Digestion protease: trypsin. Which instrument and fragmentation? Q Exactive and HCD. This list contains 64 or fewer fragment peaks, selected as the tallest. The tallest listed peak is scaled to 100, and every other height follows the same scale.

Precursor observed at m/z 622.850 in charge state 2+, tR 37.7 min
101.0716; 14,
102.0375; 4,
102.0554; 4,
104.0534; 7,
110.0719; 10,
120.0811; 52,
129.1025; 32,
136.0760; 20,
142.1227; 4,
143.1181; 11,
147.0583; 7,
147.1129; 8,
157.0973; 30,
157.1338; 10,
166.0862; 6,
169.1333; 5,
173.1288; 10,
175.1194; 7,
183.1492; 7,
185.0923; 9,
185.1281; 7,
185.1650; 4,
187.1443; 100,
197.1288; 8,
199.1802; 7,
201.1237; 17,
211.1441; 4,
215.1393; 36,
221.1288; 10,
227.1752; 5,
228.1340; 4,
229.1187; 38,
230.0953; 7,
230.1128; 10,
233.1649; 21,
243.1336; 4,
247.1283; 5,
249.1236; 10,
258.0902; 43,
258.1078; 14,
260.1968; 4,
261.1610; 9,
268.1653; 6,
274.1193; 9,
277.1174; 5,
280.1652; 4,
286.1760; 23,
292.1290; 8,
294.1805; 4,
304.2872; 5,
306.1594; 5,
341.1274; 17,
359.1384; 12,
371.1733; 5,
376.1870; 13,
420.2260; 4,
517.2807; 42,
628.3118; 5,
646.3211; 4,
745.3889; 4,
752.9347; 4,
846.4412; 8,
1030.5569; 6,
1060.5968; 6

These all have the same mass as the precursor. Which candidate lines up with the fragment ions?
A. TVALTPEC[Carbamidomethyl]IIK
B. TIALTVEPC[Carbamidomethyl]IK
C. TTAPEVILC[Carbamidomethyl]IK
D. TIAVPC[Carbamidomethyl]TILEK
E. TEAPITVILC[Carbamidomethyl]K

Choice B (TIALTVEPC[Carbamidomethyl]IK). Ion matches (b and y): 3 for A, 10 for B, 3 for C, 4 for D and 2 for E.

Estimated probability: 0.99
Ions assigned:
187.14 a2
517.28 y4
215.14 b2
129.10 y1-H2O
286.18 b3
846.44 y7
197.13 b2-H2O
147.11 y1
268.17 b3-H2O
1030.56 y9
628.31 y5-H2O
371.17 internal-PC[Carbamidomethyl]I
420.23 y3
646.32 y5
260.20 y2
102.06 Imm-E
745.39 y6